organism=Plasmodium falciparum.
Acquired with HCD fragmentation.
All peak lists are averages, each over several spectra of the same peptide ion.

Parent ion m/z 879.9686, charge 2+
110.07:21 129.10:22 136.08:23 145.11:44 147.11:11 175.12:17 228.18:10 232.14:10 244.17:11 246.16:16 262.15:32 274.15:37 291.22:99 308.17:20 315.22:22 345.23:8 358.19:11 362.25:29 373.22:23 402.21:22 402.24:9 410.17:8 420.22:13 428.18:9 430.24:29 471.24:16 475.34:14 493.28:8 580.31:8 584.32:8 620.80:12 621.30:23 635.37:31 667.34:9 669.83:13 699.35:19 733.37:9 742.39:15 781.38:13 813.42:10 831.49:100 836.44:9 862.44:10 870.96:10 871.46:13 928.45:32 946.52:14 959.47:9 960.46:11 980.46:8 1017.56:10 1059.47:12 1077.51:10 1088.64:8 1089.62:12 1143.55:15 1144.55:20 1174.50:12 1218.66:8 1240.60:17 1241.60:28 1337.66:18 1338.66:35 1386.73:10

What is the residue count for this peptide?
Length: 14 residues.

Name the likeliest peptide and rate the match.
[+144.1021]-EVGPTNADPVC[+57.0215]LAK[+144.1021]
Confidence: secure
Other candidates: none found

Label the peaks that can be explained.
291.22 y1, 362.25 y2, 475.34 y3, 635.37 y4, 831.49 y6, 946.52 y7, 1017.56 y8, 1386.73 y12, 274.15 b1, 373.22 b2, 430.24 b3, 742.39 b6, 813.42 b7, 928.45 b8, 246.16 a1, 345.23 a2, 402.24 a3, 870.96 precursor-H2O^2, 871.46 precursor-NH3^2, 145.11 whole tag

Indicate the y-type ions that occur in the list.
y1, y2, y3, y4, y6, y7, y8 and y12.

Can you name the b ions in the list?
b1, b2, b3, b6, b7 and b8.

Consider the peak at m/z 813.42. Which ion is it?
The peak at m/z 813.42 comes from b7, that is, the first 7 residues (EVGPTNA), charge 1+.